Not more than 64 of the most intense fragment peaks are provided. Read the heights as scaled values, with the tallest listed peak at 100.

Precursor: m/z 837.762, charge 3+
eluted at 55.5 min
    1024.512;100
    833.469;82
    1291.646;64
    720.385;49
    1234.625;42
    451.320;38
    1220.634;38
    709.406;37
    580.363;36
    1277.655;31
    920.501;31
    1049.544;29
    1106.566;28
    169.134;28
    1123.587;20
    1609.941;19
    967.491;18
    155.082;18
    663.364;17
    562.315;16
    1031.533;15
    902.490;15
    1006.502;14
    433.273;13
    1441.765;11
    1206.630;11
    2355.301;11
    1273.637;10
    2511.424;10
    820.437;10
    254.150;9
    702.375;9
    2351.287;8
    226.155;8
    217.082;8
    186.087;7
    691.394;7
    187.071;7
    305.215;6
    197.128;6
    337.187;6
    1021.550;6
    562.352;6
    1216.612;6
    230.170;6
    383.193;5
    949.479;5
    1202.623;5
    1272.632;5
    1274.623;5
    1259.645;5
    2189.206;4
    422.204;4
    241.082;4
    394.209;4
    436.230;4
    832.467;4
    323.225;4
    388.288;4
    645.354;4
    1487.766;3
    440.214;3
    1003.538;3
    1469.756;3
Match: (tmtpro)-QETGISEGQGPVGEEEEK(tmtpro)
Probability correct: 0.99
Mods: a TMTpro tag on the N-terminus and a TMTpro tag on K18
Chemical formula: C93[13C]14H173N23[15N]4O41
Calculated monoisotopic mass: 2510.2633 Da
Intensity explained: 88%
Bonds covered: 16 of 17
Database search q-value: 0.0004
Matched peaks: 451.320 is y1, 580.363 is y2, 709.406 is y3, 967.491 is y5, 1024.512 is y6, 1123.587 is y7, 1220.634 is y8, 1277.655 is y9, 433.273 is b1, 562.315 is b2, 663.364 is b3, 720.385 is b4, 833.469 is b5, 920.501 is b6, 1049.544 is b7, 1106.566 is b8, 1234.625 is b9, 1291.646 is b10, 1487.766 is b12, 562.352 is y2-H2O, 691.394 is y3-H2O, 820.437 is y4-H2O, 949.479 is y5-H2O, 1006.502 is y6-H2O, 1202.623 is y8-H2O, 1259.645 is y9-H2O, 645.354 is b3-H2O, 702.375 is b4-H2O, 902.490 is b6-H2O, 1031.533 is b7-H2O, 1216.612 is b9-H2O, 1273.637 is b10-H2O, 1274.623 is b10-NH3, 1469.756 is b12-H2O, 1021.550 is a7, 1206.630 is a9, 155.082 is int. GP, 169.134 is int. PV-CO, 186.087 is int. GQ, 187.071 is int. EG, 197.128 is int. PV, 217.082 is int. SE, 254.150 is int. GPV, 383.193 is int. PVGE, 305.215 is tag ion

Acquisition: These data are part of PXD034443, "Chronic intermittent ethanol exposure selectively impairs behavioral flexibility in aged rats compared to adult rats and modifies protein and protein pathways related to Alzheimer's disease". This sample is of Rattus norvegicus origin. Conditions of this sample: material: hippocampus; time: young adult (8 weeks old at start); tmt mix: ethanol gavage and water gavage rats; fraction: 4. Protease: trypsin. Instrument | Q Exactive HF.